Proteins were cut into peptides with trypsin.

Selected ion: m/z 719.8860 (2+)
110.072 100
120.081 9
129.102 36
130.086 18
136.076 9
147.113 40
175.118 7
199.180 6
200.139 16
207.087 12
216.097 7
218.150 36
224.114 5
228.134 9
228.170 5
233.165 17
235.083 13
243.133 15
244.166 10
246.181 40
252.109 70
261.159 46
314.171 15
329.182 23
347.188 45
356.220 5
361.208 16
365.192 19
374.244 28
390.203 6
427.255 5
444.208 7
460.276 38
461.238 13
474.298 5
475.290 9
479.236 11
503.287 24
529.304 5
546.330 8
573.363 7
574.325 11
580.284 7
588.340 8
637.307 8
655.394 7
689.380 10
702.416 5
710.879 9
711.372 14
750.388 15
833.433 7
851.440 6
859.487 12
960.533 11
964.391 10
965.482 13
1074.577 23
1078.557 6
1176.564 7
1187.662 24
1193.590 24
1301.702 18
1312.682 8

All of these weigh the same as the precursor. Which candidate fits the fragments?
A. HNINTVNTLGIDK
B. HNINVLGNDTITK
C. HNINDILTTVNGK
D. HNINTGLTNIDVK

The answer is D.

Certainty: 0.99
Ions assigned: 110.07 [imm H], 252.11 [b2+], 147.11 [y1+], 246.18 [y2+], 129.10 [y1-H2O+], 1187.66 [y11+], 1193.59 [b11+], 1074.58 [y10+], 329.18 [int. INT], 365.19 [b3+], 1301.70 [y12+], 130.09 [y1-NH3+], 200.14 [int. NI-CO], 361.21 [y3+], 750.39 [b7+], 711.37 [parent-NH3++], 965.48 [b9+], 235.08 [b2-NH3+], 859.49 [y8+], 960.53 [y9+], 479.24 [b4+], 689.38 [y6+], 228.13 [int. NI], 710.88 [parent-H2O++], 588.34 [y5+], 637.31 [b6+], 216.10 [int. NT], 1176.56 [b11-NH3+], 444.21 [int. TNID], 580.28 [b5+], 851.44 [b8+], 1078.56 [b10+], 228.17 [y2-H2O+], 224.11 [a2+]